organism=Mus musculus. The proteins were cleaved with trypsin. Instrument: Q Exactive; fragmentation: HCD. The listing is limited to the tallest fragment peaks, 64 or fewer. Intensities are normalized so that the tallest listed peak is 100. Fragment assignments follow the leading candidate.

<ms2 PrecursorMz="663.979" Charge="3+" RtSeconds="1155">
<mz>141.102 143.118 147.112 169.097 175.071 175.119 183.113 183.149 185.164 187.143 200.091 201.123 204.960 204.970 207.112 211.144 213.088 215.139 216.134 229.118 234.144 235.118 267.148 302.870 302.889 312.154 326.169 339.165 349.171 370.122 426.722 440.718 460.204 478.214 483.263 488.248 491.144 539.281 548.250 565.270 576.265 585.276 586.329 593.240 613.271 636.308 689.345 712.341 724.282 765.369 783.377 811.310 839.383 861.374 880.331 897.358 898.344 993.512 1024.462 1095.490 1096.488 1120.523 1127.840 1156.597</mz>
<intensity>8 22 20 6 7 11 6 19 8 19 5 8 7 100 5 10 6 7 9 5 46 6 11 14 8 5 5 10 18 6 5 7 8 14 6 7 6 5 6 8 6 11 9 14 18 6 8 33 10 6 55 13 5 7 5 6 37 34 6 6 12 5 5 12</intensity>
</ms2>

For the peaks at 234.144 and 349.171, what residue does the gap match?
Subtraction gives 115.027, which matches the residue mass of asparagine (N) with deamidation (115.027).

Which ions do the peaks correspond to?
141.102,int AP-CO
147.112,y_1
169.097,int AP
175.071,int SS
183.149,int PL-CO
211.144,int PL
216.134,y_2-H2O
234.144,y_2
349.171,y_3
440.718,b_8(2+)
460.204,y_4-H2O
478.214,y_4
491.144,int MDEN[Deamidated]
585.276,a_5
593.240,y_5
613.271,b_5
712.341,b_6
724.282,y_6
765.369,b_7-H2O
783.377,b_7
811.310,y_7
880.331,y_8-H2O
898.344,y_8
993.512,b_9

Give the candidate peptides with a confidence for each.
FAQEHVAPLVSSMDEN[Deamidated]SK
Estimated confidence: 0.99
Next best: none in contention

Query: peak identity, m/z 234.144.
Ion y_2 is the peak at m/z 234.144: the last 2 residues (SK), charge 1+.